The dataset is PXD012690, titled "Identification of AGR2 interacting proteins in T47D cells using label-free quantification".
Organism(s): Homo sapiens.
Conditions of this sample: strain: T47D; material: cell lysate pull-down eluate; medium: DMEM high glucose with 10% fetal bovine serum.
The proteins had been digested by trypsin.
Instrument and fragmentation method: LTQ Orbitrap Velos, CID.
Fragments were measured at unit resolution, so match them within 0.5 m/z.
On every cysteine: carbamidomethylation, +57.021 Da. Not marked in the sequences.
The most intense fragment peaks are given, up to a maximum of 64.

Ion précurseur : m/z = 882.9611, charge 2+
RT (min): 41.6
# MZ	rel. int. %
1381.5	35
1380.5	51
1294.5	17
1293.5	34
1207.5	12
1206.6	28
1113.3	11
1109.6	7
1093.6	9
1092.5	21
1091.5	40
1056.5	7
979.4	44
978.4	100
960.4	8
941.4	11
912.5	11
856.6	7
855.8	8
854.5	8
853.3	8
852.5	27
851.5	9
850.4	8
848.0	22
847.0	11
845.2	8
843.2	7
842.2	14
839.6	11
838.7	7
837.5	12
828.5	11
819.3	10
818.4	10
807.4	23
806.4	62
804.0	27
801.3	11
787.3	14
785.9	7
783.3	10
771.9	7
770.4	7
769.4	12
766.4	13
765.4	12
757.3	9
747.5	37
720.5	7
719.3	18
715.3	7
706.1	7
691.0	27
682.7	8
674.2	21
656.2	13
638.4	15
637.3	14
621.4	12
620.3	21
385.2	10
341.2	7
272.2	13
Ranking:
1. SALLSSDITASVNCAKK (0.99)
Chemical formula: C73H129N21O27S | Precursor error: -0.6 ppm | Intensity explained: 67% | Bonds covered: 11 of 16 | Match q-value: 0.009 | Protein match: Lysozyme C (LYZ, P00698) | Location: 99-115 | Observed mass: 1763.908 Da | Specificity: one end was not made by the enzyme
Explained peaks:
ion	m/z
y5	620.3
y6	719.3
y7	806.4
y9	978.4
y10	1091.5
y11	1206.6
y12	1293.5
y13	1380.5
y13²⁺	691.0
y14²⁺	747.5
y15²⁺	804.0
y16²⁺	839.6
b3	272.2
b4	385.2
b7	674.2
b8	787.3
y9-H2O	960.4
y12-H2O²⁺	638.4
b7-H2O	656.2
b10-H2O	941.4
y5 13C	621.4
y6 13C	720.5
y7 13C	807.4
y9 13C	979.4
y10 13C	1092.5
y11 13C	1207.5
y12 13C	1294.5
y13 13C	1381.5